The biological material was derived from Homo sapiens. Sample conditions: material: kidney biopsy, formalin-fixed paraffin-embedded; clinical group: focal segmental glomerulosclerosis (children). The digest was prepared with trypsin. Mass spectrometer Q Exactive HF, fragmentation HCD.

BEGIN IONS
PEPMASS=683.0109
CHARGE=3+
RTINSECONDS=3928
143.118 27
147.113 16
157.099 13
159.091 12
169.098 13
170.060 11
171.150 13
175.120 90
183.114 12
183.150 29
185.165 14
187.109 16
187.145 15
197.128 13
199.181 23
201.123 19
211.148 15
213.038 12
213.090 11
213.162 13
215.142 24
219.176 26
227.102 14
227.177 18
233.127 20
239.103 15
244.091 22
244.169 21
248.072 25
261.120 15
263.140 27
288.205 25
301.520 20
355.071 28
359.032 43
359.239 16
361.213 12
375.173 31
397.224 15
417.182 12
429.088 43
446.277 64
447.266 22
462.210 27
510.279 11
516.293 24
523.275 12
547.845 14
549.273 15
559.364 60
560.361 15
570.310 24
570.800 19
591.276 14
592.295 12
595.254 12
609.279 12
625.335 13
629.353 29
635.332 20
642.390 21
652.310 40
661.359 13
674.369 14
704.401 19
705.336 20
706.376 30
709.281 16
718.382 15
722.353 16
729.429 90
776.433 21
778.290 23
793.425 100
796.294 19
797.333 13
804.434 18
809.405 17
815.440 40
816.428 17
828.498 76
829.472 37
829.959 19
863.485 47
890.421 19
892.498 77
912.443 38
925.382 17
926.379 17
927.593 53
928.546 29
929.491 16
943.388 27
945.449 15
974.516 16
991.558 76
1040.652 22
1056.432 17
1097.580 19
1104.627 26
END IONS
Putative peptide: SC[+57.0215]SPYNSFIVVSM[+15.9949]LSAIR
Match confidence: 0.99
Modified residues: carbamidomethylation on C2 and oxidation on M13 | Chemical formula: C89H143N23O28S2 | Theoretical neutral mass: 2045.9914 Da | Error: +9.5 ppm | Bond coverage: 11 of 17
Fragment matches: y1+ = 175.12 | y2+ = 288.21 | y3+ = 359.24 | y4+ = 446.28 | y5+ = 559.36 | y7+ = 793.43 | y8+ = 892.50 | y9+ = 991.56 | y10+ = 1104.63 | b2+ = 248.07 | b7+ = 796.29 | b9+ = 1056.43 | y7-CH4SO+ = 729.43 | y8-CH4SO+ = 828.50 | y9-NH3+ = 974.52 | y10-CH4SO+ = 1040.65 | y12-NH3++ = 661.36 | y13-NH3++ = 718.38 | b7-H2O+ = 778.29 | int. PYNSFI = 722.35